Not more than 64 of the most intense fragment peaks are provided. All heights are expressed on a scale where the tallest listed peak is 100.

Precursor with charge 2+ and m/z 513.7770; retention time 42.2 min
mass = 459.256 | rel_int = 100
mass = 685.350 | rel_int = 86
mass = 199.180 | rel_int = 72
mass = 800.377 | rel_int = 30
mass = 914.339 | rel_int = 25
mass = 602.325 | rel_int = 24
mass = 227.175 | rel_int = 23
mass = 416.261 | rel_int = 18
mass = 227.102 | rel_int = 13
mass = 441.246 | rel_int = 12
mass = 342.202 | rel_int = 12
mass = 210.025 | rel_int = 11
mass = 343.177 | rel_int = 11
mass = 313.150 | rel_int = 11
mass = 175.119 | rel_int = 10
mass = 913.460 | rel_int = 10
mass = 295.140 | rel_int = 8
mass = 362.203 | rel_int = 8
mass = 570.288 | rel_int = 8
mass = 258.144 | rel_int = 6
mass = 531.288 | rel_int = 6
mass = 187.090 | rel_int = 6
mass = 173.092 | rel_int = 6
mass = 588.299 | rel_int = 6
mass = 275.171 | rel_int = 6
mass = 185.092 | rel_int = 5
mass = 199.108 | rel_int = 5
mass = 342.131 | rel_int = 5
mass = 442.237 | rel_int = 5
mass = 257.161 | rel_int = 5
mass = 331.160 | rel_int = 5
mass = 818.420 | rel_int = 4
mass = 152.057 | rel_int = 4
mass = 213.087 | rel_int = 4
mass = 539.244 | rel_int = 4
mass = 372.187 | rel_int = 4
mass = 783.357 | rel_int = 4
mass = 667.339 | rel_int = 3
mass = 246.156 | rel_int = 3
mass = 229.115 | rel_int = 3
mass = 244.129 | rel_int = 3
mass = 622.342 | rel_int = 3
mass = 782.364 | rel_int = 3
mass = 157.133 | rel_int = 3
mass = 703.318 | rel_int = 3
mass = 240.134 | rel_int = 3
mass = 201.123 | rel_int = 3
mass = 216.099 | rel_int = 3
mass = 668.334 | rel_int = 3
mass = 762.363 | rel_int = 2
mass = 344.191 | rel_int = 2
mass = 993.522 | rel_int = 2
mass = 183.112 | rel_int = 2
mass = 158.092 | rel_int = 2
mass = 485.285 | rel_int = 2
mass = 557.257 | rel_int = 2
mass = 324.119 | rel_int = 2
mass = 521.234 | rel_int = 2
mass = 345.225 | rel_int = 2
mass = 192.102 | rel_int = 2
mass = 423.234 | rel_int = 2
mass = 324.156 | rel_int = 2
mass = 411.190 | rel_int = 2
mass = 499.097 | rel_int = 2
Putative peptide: ILDPEPSQK (99%)
Modified residues: none
Elemental formula: C45H75N11O16
Bond coverage: 7 of 8
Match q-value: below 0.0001
Protein's organism: Ruegeria pomeroyi
Neutral mass: 1025.539 Da
Fragment matches: y2 275.171, y3 362.203, y4 459.256, y5 588.299, y6 685.350, y6²⁺ 343.177, y7 800.377, y8 913.460, b2 227.175, b3 342.202, y2-H2O 257.161, y2-NH3 258.144, y3-H2O 344.191, y4-H2O 441.246, y5-H2O 570.288, y6-H2O 667.339, y7-H2O 782.364, y7-NH3 783.357, a2 199.180, int. PS 185.092, int. PE-CO 199.108, int. DP 213.087, int. SQ 216.099, int. PE 227.102, int. PSQ-H2O 295.140, int. PSQ 313.150, int. DPE-H2O 324.119, int. PEP 324.156, int. DPE 342.131, int. PEPS 411.190, int. PEPSQ 539.244

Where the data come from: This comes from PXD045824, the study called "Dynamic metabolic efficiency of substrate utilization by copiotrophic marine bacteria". Species listed for the study: Alteromonas macleodii and Ruegeria pomeroyi DSS-3. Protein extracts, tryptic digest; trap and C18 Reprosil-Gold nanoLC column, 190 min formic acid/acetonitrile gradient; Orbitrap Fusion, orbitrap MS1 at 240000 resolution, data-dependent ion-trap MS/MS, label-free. Sample details: strain: DSS-3; material: cells; medium: glucose + acetate. The enzyme used for digestion was trypsin. Acquisition instrument: Orbitrap Fusion.